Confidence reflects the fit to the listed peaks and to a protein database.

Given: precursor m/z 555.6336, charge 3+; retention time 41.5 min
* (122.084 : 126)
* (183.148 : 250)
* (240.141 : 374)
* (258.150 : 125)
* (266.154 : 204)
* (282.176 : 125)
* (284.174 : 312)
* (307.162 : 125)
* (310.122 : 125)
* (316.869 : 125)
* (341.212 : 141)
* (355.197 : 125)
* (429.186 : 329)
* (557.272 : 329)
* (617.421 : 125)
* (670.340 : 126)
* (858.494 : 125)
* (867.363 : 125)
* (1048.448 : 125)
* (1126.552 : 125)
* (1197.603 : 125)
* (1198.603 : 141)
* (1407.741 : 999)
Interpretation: GSLPIALDEVITDGHK
Certainty: 90%
Also possible: none in contention
Mods: none
Intensity explained: 50%
From protein: Bifunctional aldehyde-alcohol dehydrogenase AdhE (adhE, P0A9Q8)
Residues whose order the peaks leave open: G1-L3, L7-V10, T12-G14, H15-K16
Assignments: y2 (284.174), y5 (557.272), y6 (670.340), y10 (1126.552), y11 (1197.603), y13 (1407.741), b3 (258.150), b4 (355.197), y11 M+1 (1198.603)

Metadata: A mycobacterial DNA-binding protein with a long lysine-rich intrinsically disordered region was analysed for post-translational modifications by limited trypsin proteolysis. The native mycobacterial protein was compared with a recombinant version expressed in E. coli, which lacked the lysine methylation. The digestion used trypsin. Instrument of acquisition: TripleTOF 5600.